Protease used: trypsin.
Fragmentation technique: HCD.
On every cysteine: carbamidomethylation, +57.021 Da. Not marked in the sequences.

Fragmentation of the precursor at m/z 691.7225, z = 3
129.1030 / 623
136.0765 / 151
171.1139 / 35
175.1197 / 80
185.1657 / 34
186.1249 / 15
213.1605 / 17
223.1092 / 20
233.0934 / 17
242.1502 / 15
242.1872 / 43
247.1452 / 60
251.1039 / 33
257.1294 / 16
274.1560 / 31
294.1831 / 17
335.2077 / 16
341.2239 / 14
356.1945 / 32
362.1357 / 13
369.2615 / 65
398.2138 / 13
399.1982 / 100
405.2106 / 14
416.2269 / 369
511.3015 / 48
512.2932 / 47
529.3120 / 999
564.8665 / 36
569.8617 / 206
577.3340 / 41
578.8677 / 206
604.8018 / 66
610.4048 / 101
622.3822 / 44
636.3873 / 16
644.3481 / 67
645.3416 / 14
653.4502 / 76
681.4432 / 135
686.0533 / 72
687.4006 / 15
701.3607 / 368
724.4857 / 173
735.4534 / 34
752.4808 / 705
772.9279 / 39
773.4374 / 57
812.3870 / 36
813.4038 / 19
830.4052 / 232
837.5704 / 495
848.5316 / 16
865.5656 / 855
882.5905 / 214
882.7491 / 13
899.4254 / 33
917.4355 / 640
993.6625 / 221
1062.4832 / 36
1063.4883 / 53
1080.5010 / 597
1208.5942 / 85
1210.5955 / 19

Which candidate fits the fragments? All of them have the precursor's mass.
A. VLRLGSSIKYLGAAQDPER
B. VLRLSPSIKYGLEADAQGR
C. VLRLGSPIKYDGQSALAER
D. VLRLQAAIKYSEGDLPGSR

D; VLRLQAAIKYSEGDLPGSR. Count the b and y ions that match: 3 for A, 3 for B, 4 for C and 20 for D.

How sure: near certain
Explained peaks: y1 at 175.1197, y4 at 416.2269, y5 at 529.3120, y7 at 701.3607, y8 at 830.4052, y9 at 917.4355, y10 at 1080.5010, y11 at 1208.5942, y11^2+ at 604.8018, b2 at 213.1605, b3 at 369.2615, b5 at 610.4048, b6 at 681.4432, b6^2+ at 341.2239, b7 at 752.4808, b8 at 865.5656, b9 at 993.6625, b10^2+ at 578.8677, b11^2+ at 622.3822, b14^2+ at 772.9279, y4-H2O at 398.2138, y4-NH3 at 399.1982, y5-H2O at 511.3015, y8-H2O at 812.3870, y9-H2O at 899.4254, y10-H2O at 1062.4832, b7-NH3 at 735.4534, b8-NH3 at 848.5316, b10-H2O^2+ at 569.8617, a2 at 185.1657, a6 at 653.4502, a7 at 724.4857, a8 at 837.5704, p-NH3^3+ at 686.0533, int(YS-CO) at 223.1092, int(YS-H2O) at 233.0934, int(LQ) at 242.1502, int(IK) at 242.1872, int(YS) at 251.1039, Y immonium at 136.0765